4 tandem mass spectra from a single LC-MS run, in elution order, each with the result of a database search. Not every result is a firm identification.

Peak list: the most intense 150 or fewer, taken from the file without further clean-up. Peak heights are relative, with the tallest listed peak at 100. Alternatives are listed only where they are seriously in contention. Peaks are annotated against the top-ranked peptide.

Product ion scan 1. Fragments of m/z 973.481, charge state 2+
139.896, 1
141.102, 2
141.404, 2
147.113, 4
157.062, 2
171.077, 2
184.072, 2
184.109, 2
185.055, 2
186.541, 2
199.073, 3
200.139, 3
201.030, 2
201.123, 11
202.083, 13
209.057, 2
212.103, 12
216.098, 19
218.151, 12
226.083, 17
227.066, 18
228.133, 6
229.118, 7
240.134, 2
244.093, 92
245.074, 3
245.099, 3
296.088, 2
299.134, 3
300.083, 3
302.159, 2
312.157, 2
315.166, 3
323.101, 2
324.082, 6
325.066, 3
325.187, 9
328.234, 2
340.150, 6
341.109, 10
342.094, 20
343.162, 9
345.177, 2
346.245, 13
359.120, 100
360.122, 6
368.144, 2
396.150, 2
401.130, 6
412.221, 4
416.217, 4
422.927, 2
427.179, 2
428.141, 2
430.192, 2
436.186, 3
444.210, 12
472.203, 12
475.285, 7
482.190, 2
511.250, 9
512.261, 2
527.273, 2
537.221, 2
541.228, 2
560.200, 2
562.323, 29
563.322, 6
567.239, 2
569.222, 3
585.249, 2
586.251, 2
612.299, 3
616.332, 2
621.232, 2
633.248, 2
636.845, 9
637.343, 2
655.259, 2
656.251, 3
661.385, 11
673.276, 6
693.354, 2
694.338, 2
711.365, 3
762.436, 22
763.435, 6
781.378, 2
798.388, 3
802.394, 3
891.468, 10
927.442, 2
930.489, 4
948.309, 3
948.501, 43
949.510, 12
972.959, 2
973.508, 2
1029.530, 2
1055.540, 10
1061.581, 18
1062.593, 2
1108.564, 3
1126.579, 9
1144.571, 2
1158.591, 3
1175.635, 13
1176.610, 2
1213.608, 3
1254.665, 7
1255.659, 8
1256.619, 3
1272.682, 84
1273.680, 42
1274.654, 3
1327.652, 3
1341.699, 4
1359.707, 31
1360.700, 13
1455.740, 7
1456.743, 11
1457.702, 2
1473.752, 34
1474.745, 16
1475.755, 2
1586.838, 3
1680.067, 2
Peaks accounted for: 147.113 -> y1 | 218.151 -> y2 | 346.245 -> y3 | 475.285 -> y4 | 562.323 -> y5 | 661.385 -> y6 | 762.436 -> y7 | 891.468 -> y8 | 948.501 -> y9 | 1061.581 -> y10 | 1175.635 -> y11 | 1272.682 -> y12 | 636.845 -> y12++ | 1359.707 -> y13 | 1473.752 -> y14 | 1586.838 -> y15 | 244.093 -> b2 | 359.120 -> b3 | 472.203 -> b4 | 586.251 -> b5 | 673.276 -> b6 | 200.139 -> y2-H2O | 201.123 -> y2-NH3 | 328.234 -> y3-H2O | 930.489 -> y9-H2O | 1158.591 -> y11-NH3 | 1254.665 -> y12-H2O | 1255.659 -> y12-NH3 | 1341.699 -> y13-H2O | 1455.740 -> y14-H2O | 1456.743 -> y14-NH3 | 226.083 -> b2-H2O | 227.066 -> b2-NH3 | 341.109 -> b3-H2O | 342.094 -> b3-NH3 | 569.222 -> b5-NH3 | 655.259 -> b6-H2O | 656.251 -> b6-NH3 | 216.098 -> a2 | 444.210 -> a4 | 184.072 -> int NS-H2O | 184.109 -> int PN-CO | 202.083 -> int NS | 212.103 -> int PN | 228.133 -> int IN | 229.118 -> int DI | 299.134 -> int NSP | 315.166 -> int INS | 325.187 -> int PNL | 343.162 -> int DIN | 345.177 -> int SEK | 412.221 -> int INSP | 416.217 -> int SEKA | 430.192 -> int DINS | 511.250 -> int PNLGE | 612.299 -> int PNLGET | 245.099 -> b2 iso1 | 360.122 -> b3 iso1 | 563.322 -> y5 iso1 | 637.343 -> y12++ iso1 | 763.435 -> y7 iso1 | 949.510 -> y9 iso1 | 1062.593 -> y10 iso1 | 1273.680 -> y12 iso1 | 1360.700 -> y13 iso1 | 1474.745 -> y14 iso1 | 1475.755 -> y14 iso2
Best match: NEDINSPNLGETVSEKAK at M+1 - 99%

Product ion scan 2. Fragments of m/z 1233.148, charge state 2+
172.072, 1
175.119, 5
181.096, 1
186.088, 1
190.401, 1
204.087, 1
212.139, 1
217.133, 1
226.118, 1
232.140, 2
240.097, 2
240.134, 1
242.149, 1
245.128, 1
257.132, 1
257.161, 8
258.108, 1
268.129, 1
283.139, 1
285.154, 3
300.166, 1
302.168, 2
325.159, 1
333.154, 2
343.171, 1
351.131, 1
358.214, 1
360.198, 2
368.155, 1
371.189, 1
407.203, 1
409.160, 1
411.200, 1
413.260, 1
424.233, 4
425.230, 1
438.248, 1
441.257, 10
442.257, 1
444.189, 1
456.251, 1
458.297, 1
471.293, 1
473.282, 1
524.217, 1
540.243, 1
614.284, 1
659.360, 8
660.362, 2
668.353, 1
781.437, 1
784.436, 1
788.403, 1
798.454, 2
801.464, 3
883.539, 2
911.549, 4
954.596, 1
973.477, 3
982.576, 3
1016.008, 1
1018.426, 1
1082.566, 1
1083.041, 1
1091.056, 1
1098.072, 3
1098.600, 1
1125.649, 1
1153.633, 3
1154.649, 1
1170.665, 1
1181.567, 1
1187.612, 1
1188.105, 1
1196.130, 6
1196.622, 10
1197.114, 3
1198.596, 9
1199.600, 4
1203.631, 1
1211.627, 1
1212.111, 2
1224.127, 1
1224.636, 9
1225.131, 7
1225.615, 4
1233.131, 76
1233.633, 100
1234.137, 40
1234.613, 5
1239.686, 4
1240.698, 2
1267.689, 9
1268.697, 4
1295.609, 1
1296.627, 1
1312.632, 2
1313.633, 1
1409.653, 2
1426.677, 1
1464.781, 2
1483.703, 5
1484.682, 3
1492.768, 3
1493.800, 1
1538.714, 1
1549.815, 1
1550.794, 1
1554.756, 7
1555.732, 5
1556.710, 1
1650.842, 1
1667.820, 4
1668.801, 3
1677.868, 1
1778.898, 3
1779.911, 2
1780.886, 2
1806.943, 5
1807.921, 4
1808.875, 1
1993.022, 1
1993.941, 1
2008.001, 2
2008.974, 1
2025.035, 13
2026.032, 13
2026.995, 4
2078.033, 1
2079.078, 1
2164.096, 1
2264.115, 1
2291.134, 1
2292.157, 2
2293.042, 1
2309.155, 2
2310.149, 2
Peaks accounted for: 175.119 -> y1 | 232.140 -> y2 | 360.198 -> y3 | 473.282 -> y4 | 659.360 -> y5 | 788.403 -> y6 | 973.477 -> y8 | 1198.596 -> y10 | 1312.632 -> y11 | 1426.677 -> y12 | 1483.703 -> y13 | 1554.756 -> y14 | 1667.820 -> y15 | 1780.886 -> y16 | 2025.035 -> y18 | 1091.056 -> y19++ | 172.072 -> b1 | 285.154 -> b2 | 441.257 -> b3 | 798.454 -> b6 | 911.549 -> b7 | 982.576 -> b8 | 1153.633 -> b10 | 1267.689 -> b11 | 1549.815 -> b14 | 1677.868 -> b15 | 1806.943 -> b16 | 1993.022 -> b17 | 2291.134 -> b20 | 343.171 -> y3-NH3 | 456.251 -> y4-NH3 | 1181.567 -> y10-NH3 | 1295.609 -> y11-NH3 | 1409.653 -> y12-NH3 | 2008.001 -> y18-NH3 | 2164.096 -> y19-NH3 | 1082.566 -> y19-NH3++ | 268.129 -> b2-NH3 | 424.233 -> b3-NH3 | 668.353 -> b5-NH3 | 781.437 -> b6-NH3 | 257.161 -> a2 | 413.260 -> a3 | 1125.649 -> a10 | 1239.686 -> a11 | 1224.127 -> parent-H2O++ | 1224.636 -> parent-NH3++ | 186.088 -> int QG | 217.133 -> int PF-CO | 226.118 -> int PQ | 240.097 -> int QE-H2O | 242.149 -> int LQ | 245.128 -> int PF | 258.108 -> int QE | 283.139 -> int PQG | 358.214 -> int PFL | 411.200 -> int PQGQ | 444.189 -> int QEW | 471.293 -> int PFLI | 540.243 -> int PQGQE | 442.257 -> b3 iso1 | 660.362 -> y5 iso1 | 1199.600 -> y10 iso1 | 1225.131 -> parent-NH3++ iso1 | 1240.698 -> a11 iso1 | 1268.697 -> b11 iso1 | 1313.633 -> y11 iso1 | 2026.032 -> y18 iso1
Best match: [+57.0215]-NLRPFLIAGNNPQGQEWLQGR - 90%
Protein's organism: Arabidopsis thaliana

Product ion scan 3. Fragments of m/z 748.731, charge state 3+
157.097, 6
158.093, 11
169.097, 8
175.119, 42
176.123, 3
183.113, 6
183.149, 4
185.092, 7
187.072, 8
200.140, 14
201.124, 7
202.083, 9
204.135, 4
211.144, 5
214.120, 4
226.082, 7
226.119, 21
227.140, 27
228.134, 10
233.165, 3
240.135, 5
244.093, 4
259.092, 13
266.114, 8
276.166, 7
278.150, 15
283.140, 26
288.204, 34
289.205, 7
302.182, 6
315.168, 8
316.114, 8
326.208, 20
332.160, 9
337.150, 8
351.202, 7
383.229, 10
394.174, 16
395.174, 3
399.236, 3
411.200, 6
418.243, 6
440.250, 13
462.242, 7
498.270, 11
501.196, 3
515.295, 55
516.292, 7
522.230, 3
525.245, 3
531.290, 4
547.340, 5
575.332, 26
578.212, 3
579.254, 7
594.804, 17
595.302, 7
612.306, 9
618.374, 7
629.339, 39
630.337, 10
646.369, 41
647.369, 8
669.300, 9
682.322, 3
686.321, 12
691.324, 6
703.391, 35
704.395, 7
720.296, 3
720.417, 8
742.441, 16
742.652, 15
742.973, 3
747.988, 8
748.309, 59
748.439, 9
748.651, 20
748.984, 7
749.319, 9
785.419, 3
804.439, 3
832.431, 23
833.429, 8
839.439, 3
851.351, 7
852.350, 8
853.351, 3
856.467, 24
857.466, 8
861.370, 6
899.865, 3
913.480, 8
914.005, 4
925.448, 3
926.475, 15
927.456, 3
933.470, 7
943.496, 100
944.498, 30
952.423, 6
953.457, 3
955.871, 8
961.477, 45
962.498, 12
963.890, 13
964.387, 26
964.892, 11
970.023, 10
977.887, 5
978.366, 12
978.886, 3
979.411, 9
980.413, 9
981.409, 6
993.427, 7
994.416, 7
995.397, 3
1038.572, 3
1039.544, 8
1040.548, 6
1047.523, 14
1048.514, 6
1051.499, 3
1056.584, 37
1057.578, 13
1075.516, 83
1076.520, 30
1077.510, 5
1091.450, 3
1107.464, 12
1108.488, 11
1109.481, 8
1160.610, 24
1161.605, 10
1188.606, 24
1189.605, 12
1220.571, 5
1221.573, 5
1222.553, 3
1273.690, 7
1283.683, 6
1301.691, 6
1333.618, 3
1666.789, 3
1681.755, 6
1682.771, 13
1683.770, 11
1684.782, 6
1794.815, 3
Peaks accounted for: 175.119 -> y1 | 276.166 -> y2 | 418.243 -> y4 | 515.295 -> y5 | 629.339 -> y6 | 856.467 -> y8 | 943.496 -> y9 | 1056.584 -> y10 | 158.093 -> b2++ | 462.242 -> b3 | 575.332 -> b4 | 646.369 -> b5 | 703.391 -> b6 | 832.431 -> b7 | 961.477 -> b8 | 1075.516 -> b9 | 1188.606 -> b10 | 594.804 -> b10++ | 1301.691 -> b11 | 498.270 -> y5-NH3 | 612.306 -> y6-NH3 | 839.439 -> y8-NH3 | 926.475 -> y9-NH3 | 1038.572 -> y10-H2O | 1039.544 -> y10-NH3 | 1283.683 -> b11-H2O | 547.340 -> a4 | 618.374 -> a5 | 804.439 -> a7 | 1047.523 -> a9 | 1160.610 -> a10 | 1273.690 -> a11 | 169.097 -> int PA | 183.113 -> int LS-H2O | 187.072 -> int GE | 200.140 -> int NL-CO | 201.124 -> int LS | 202.083 -> int SN | 226.082 -> int EN-H2O | 228.134 -> int NL | 240.135 -> int PAA | 244.093 -> int EN | 259.092 -> int EE | 283.140 -> int NPA | 315.168 -> int LSN | 316.114 -> int GEE | 176.123 -> y1 iso1 | 595.302 -> b10++ iso1 | 630.337 -> y6 iso1 | 647.369 -> b5 iso1 | 704.395 -> b6 iso1 | 833.429 -> b7 iso1 | 857.466 -> y8 iso1 | 944.498 -> y9 iso1 | 1040.548 -> y10-NH3 iso1 | 1057.578 -> y10 iso1 | 1076.520 -> b9 iso1 | 1161.605 -> a10 iso1 | 1189.605 -> b10 iso1
Best match: [+57.0215]-RTFLAGEENLLSNLNPAATR - 40%

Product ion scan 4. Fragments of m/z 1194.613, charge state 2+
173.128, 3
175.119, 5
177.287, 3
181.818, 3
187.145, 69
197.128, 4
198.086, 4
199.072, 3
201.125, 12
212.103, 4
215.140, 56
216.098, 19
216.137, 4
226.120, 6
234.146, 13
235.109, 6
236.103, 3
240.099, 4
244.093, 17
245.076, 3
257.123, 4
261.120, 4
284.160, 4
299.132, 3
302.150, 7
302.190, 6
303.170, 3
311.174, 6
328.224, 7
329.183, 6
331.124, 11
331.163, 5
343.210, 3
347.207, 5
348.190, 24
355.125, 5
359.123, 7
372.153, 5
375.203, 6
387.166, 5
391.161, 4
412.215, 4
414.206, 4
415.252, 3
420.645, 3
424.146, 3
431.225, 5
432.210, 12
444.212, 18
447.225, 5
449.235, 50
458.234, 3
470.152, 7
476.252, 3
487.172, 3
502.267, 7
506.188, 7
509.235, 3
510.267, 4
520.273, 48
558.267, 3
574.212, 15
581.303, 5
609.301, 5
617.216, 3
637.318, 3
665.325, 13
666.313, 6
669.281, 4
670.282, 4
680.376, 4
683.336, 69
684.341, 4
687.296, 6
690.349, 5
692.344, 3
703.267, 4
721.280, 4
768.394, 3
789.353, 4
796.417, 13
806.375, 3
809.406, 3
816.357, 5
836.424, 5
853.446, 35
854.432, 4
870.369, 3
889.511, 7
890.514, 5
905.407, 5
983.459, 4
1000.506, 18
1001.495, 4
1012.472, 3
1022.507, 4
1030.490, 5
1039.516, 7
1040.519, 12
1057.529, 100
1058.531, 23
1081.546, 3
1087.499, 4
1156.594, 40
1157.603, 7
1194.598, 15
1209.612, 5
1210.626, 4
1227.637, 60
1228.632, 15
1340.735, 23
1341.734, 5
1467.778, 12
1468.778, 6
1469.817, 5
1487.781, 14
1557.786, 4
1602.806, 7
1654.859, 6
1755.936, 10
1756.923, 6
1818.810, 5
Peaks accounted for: 234.146 -> y2 | 348.190 -> y3 | 449.235 -> y4 | 520.273 -> y5 | 683.336 -> y6 | 796.417 -> y7 | 853.446 -> y8 | 1000.506 -> y9 | 1057.529 -> y10 | 1156.594 -> y11 | 1227.637 -> y12 | 1340.735 -> y13 | 1487.781 -> y14 | 1602.806 -> y15 | 215.140 -> b2 | 328.224 -> b3 | 415.252 -> b4 | 216.137 -> y2-H2O | 331.163 -> y3-NH3 | 431.225 -> y4-H2O | 432.210 -> y4-NH3 | 502.267 -> y5-H2O | 665.325 -> y6-H2O | 666.313 -> y6-NH3 | 836.424 -> y8-NH3 | 1039.516 -> y10-H2O | 1040.519 -> y10-NH3 | 1209.612 -> y12-H2O | 1022.507 -> y19-NH3++ | 197.128 -> b2-H2O | 768.394 -> b7-H2O | 1030.490 -> b9-H2O | 187.145 -> a2 | 173.128 -> int LS-CO | 198.086 -> int SQ-H2O | 201.125 -> int LS | 216.098 -> int SQ | 235.109 -> int YA | 244.093 -> int QD | 311.174 -> int LSQ-H2O | 329.183 -> int LSQ | 331.124 -> int SQD | 359.123 -> int DQD | 372.153 -> int QDQ | 375.203 -> int AVGF | 391.161 -> int QDF | 444.212 -> int LSQD | 447.225 -> int DFIA | 506.188 -> int DQDF | 684.341 -> y6 iso1 | 1058.531 -> y10 iso1 | 1157.603 -> y11 iso1 | 1210.626 -> y12-H2O iso1 | 1228.632 -> y12 iso1 | 1341.734 -> y13 iso1
Best match: TILSQDQDFIAVGFGIYATNSK - 99%

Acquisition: Sample origin: Arabidopsis thaliana. The study follows Arabidopsis seed germination over 72 hours, from dry seed through 24, 36, 48, 60 and 72 hours after imbibition. It focuses on the heat-stable proteome, including late embryogenesis abundant proteins, alongside primary metabolites. Three biological replicates per time point were used for proteomics. Digestion of the proteins employed trypsin. Instrument and fragmentation method: Q Exactive HF, HCD.